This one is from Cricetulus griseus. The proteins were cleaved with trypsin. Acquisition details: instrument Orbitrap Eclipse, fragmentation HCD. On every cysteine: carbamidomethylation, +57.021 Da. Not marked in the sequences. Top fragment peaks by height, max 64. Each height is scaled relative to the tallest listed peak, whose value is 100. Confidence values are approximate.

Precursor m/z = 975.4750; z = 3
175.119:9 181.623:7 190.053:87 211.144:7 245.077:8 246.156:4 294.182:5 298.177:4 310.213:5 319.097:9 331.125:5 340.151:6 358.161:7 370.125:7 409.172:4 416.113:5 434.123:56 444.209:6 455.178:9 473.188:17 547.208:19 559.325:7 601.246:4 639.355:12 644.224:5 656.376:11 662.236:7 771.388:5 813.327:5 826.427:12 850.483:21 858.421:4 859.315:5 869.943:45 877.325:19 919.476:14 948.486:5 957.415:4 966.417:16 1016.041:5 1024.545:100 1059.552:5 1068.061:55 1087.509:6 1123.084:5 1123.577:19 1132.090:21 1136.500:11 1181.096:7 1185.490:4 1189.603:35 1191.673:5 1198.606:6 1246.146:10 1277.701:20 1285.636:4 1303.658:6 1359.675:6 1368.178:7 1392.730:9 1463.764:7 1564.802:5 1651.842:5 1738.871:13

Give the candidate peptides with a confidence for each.
1) (+42.01)-M(+15.99)EDLDQSPLVSSTADSPSRPPPPPAFK (0.99)

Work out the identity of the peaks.
190.05 b1, 211.14 int(PL), 245.08 int(ED), 294.18 y2, 298.18 int(SPL), 310.21 int(PLV), 319.10 b2, 331.13 int(DQS), 340.15 int(EDL-H2O), 358.16 int(EDL), 370.13 b3-CH4SO, 416.11 b3-H2O, 434.12 b3, 444.21 int(LDQS), 473.19 int(EDLD), 547.21 b4, 559.33 y5, 639.36 y12^2+, 644.22 b5-H2O, 656.38 y6, 662.24 b5, 813.33 b7-CH4SO, 826.43 y16^2+, 850.48 y8, 859.32 b7-H2O, 869.94 y17^2+, 877.33 b7, 919.48 y18^2+, 1016.04 y20-NH3^2+, 1024.55 y20^2+, 1059.55 y21-NH3^2+, 1068.06 y21^2+, 1123.08 y22-H2O^2+, 1123.58 y22-NH3^2+, 1132.09 y22^2+, 1181.10 y23-NH3^2+, 1189.60 y23^2+, 1246.15 y24^2+, 1277.70 y12, 1303.66 y25^2+, 1359.68 y26-NH3^2+, 1368.18 y26^2+, 1392.73 y13, 1463.76 y14, 1564.80 y15, 1651.84 y16, 1738.87 y17